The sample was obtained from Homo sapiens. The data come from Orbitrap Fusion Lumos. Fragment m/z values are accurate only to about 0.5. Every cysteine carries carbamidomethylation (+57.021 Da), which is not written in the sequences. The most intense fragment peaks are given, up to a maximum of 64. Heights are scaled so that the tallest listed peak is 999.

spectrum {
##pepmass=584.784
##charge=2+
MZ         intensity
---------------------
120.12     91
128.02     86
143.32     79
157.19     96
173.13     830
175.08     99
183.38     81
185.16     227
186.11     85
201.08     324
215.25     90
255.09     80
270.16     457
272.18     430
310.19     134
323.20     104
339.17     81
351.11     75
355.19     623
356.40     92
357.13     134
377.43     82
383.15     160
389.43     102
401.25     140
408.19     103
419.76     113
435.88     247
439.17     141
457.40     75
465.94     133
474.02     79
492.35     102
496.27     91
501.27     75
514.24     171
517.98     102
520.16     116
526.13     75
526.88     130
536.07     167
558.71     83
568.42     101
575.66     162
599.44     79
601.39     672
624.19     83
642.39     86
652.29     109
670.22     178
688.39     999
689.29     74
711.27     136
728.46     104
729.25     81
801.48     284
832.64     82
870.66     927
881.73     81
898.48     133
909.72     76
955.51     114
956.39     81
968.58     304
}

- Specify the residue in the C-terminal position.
  Arginine [R].

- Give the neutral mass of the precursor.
  (m/z − 1.00728) × 2 = 1167.553 Da.

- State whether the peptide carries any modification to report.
  Yes; phosphorylation on S3.

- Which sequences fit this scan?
  SIS[Phospho]LSSLEPR, 98%

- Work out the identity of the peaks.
  - y1-H2O, 157.19
- a2, 173.13
- y1, 175.08
- b2, 201.08
- y2-NH3, 255.09
- b3-H3PO4, 270.16
- y2, 272.18
- b3-NH3, 351.11
- b4-H3PO4 or y3-H2O, 383.15
- y3, 401.25
- y8-H3PO4++, 435.88
- y9-H3PO4++, 492.35
- y4-H2O, 496.27
- y4, 514.24
- parent-H3PO4++, 536.07
- parent-H2O++, 575.66
- y5, 601.39
- y6, 688.39
- y6 13C, 689.29
- y7, 801.48
- y8, 968.58

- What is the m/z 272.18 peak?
  m/z 272.18 = y2; the last 2 residues (PR), charge 1+.